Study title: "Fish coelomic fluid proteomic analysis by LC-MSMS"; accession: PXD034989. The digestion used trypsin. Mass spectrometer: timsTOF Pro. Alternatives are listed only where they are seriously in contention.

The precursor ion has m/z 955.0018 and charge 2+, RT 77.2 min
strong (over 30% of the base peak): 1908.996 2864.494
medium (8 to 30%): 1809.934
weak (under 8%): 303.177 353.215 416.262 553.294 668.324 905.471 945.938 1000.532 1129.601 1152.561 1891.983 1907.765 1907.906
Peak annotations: [(303.177, "y2"), (416.262, "y3"), (1000.532, "y8"), (1809.934, "y16"), (905.471, "y16++"), (353.215, "b4"), (553.294, "b6"), (668.324, "b7"), (1152.561, "b11"), (1908.996, "parent")]
Ranked matches:
1. VPGVAEDIQDQVELLQR [strong]
Modifications: none | Intensity explained: 72% | Bonds covered: 8 of 16 | Observed mass: 1907.989 Da | Order not shown by the fragments: P2-V4, A5-E6, I8-Q9, D10-Q11, V12-L14, Q16-R17